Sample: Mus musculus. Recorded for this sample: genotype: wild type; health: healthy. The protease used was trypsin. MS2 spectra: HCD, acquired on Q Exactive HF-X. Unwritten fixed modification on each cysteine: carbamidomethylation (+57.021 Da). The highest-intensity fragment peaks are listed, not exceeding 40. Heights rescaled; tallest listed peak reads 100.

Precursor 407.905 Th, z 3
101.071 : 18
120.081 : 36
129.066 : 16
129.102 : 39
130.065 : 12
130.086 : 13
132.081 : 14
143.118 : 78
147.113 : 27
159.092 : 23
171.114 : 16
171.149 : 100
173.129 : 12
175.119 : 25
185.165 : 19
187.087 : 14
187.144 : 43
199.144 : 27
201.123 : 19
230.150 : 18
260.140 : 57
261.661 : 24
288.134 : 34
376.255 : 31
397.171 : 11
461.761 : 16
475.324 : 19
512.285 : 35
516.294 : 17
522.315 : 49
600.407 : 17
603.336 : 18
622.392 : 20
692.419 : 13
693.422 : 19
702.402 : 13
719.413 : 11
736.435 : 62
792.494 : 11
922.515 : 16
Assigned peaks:
- 171.15: a2
- 736.44: y6
- 260.14: internal TW-CO
- 129.10: y1-H2O
- 120.08: F immonium
- 512.29: y8 2+
- 288.13: internal TW
- 376.26: y3
- 199.14: b2
- 147.11: y1
- 159.09: W immonium
- 622.39: y5
- 475.32: y4
- 201.12: internal VT
- 230.15: internal TK
- 461.76: y7 2+
- 922.52: y7
- 130.09: y1-NH3
- 173.13: internal VT-CO
- 719.41: y6-NH3
Assignment: VVTWNFVTKK
Probability: 99%
Calculated monoisotopic mass: 1220.6917 Da | Share of listed intensity explained: 58% | Bond coverage: 7 of 9 | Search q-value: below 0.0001 | Residues whose order the peaks leave open: T8-K9